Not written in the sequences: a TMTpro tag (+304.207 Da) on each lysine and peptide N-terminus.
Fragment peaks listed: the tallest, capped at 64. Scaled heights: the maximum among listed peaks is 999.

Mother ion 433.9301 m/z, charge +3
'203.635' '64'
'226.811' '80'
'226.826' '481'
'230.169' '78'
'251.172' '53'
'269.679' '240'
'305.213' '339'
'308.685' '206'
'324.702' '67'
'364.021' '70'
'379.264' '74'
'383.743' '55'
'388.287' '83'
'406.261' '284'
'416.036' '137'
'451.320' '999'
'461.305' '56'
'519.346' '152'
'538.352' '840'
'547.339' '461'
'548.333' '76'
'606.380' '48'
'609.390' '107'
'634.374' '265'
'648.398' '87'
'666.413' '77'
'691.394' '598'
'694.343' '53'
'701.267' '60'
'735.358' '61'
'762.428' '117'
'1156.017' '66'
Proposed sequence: EISGASK
Assignment confidence: 95%
Lower-ranked matches: none close
Mods: only the fixed ones
Precursor error: -0.5 ppm
Ion assignments: 451.32 = y1, 538.35 = y2, 269.68 = y2^2, 609.39 = y3, 666.41 = y4, 547.34 = b2, 634.37 = b3, 691.39 = b4, 762.43 = b5, 648.40 = y4-H2O, 324.70 = y4-H2O^2, 406.26 = a1, 519.35 = a2, 606.38 = a3, 305.21 = tag ion

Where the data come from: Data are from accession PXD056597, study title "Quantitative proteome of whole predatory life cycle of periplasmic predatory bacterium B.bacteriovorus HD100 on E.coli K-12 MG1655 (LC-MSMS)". Material from Bdellovibrio bacteriovorus HD100 was analysed. The proteins underwent trypsin digestion. Instrument = Orbitrap Fusion Lumos.